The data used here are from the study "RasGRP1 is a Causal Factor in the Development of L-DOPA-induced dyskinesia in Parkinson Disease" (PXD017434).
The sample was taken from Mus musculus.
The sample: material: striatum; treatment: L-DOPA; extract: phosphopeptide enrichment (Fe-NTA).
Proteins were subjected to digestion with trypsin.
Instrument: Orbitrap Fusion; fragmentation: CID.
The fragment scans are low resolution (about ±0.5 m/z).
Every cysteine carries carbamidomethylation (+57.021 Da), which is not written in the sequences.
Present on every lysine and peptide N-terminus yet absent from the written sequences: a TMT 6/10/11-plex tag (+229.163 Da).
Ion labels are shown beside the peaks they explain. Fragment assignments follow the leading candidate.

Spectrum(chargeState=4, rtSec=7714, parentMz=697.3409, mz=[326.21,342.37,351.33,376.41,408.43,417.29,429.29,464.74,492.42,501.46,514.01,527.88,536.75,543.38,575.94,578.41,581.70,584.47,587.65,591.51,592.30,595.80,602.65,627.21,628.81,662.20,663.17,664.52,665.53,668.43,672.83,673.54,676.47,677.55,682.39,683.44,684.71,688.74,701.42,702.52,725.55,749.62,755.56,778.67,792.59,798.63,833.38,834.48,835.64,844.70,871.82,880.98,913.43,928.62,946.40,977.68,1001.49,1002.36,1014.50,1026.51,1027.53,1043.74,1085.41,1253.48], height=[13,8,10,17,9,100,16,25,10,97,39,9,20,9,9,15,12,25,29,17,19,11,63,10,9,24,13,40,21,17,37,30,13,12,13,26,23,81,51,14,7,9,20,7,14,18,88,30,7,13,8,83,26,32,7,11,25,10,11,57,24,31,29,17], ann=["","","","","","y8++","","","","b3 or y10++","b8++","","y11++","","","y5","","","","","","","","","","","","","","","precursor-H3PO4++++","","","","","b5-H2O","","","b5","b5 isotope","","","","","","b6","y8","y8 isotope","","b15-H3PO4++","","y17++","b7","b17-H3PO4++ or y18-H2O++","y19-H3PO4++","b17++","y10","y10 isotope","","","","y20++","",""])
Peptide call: AAETVPDLPS[Phospho]PPTEAPAPASNTSTR [80%]; alternatively AAETVPDLPSPPT[Phospho]EAPAPASNTSTR [15%]
The doubt is over which residue is modified.
Species: Mus musculus
Measured neutral mass: 2785.334 Da